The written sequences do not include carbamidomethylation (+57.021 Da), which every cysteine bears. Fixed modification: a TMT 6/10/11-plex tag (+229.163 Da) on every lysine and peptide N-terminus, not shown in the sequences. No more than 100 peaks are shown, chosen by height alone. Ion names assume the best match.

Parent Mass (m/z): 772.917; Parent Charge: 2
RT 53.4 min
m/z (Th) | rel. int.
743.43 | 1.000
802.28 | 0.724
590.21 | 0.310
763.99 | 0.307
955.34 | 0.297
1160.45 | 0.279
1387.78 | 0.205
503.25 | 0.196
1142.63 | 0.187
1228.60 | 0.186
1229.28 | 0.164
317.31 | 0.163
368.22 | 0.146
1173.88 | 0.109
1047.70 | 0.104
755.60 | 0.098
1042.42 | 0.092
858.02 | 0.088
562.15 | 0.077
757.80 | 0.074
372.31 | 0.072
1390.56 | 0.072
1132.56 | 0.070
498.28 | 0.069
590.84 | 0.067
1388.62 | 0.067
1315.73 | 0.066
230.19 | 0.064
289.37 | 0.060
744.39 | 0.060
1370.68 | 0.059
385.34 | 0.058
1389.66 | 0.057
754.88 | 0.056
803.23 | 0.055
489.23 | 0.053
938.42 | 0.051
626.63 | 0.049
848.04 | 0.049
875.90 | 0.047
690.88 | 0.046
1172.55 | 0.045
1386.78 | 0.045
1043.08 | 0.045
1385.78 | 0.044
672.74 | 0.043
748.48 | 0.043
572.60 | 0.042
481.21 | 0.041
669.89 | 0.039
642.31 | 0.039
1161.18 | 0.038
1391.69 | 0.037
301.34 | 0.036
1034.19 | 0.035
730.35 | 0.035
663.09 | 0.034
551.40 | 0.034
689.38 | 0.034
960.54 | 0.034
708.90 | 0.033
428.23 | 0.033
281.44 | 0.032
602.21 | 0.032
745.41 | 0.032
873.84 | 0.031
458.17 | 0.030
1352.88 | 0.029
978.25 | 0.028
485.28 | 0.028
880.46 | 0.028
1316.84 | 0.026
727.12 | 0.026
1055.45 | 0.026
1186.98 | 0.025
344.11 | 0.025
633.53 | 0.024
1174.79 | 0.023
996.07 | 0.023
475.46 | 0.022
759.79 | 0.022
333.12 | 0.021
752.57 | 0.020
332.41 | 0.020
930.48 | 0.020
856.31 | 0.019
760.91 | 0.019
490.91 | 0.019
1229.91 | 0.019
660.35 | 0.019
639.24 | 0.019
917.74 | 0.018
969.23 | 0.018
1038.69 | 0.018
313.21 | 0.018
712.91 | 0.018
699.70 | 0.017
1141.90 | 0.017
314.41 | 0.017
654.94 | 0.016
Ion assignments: 385.34 y3, 498.28 y4, 743.43 y7, 955.34 y9, 1042.42 y10, 1228.60 y11, 317.31 b1, 503.25 b2, 590.21 b3, 802.28 b5, 960.54 b7, 1047.70 b8, 1160.45 b9, 1370.68 b11, 368.22 y3-NH3, 481.21 y4-NH3, 938.42 y9-NH3, 485.28 b2-H2O, 1142.63 b9-H2O, 562.15 a3, 763.99 p-H2O++, 744.39 y7 M+1, 803.23 b5 M+1
Proposed peptide: SWSPDASSLPLR
Match confidence: 99%
Runners-up: none found
Mods: only the fixed ones; Formula: C66[13C]4H110N17[15N]O21; Calculated mass: 1543.8197 Da; Intensity explained: 59%; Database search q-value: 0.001; Measured neutral mass: 1543.819 Da

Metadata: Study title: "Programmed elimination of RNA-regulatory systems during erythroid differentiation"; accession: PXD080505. The study covers Homo sapiens and Mus musculus. The peptides come from proteins digested with trypsin. Fragmentation: CID. Fragment masses are of low resolution, good to about 0.5 m/z.